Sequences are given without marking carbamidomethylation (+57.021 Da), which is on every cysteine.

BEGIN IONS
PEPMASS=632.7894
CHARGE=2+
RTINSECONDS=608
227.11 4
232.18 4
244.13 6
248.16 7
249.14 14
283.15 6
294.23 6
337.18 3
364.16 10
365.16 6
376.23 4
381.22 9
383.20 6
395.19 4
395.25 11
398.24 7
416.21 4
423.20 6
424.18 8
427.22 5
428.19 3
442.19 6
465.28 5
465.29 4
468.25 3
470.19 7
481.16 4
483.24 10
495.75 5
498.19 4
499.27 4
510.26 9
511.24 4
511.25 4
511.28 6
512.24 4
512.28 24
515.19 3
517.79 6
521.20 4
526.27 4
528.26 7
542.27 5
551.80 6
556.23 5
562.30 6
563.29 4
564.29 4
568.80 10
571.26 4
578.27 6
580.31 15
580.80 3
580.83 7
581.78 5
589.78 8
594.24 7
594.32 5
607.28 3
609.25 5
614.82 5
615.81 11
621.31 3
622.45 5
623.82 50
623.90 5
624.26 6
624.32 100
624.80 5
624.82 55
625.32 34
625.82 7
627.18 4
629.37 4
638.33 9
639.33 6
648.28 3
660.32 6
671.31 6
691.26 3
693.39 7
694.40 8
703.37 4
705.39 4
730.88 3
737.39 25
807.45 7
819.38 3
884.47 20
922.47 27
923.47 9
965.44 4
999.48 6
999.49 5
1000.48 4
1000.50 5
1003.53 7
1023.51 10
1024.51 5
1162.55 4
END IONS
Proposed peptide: QHDFVQDYGR [near certain, 99%]
Modifications: none | Chemical formula: C55H77N17O18 | Calculated mass: 1263.5632 Da | Precursor mass error: +0.8 ppm | Explained intensity: 23% | Backbone bonds with an ion: 7 of 9 | Neutral mass: 1263.564 Da | Order not fixed by the main ion series: Q6-D7, G9-R10
Fragment matches: 232.18 [y(2)+] | 248.16 [b(2)-H2O+] | 249.14 [b(2)-NH3+] | 364.16 [b(3)-NH3+] | 381.22 [b(3)+] | 395.25 [y(3)+] | 510.26 [y(4)+ or b(4)-H2O+] | 528.26 [b(4)+] | 568.80 [y(9)++] | 609.25 [b(5)-H2O+] | 621.31 [y(5)-NH3+] | 623.82 [p-H2O++] | 638.33 [y(5)+] | 737.39 [y(6)+] | 884.47 [y(7)+] | 999.48 [y(8)+]

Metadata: The analysed material came from Saccharomyces cerevisiae. Conditions of this sample: strain: BY4741; material: isolated vacuoles; genotype: wild type; time: stationary phase. The proteins had been digested by trypsin. Fragments were measured at unit resolution, so match them within 0.5 m/z.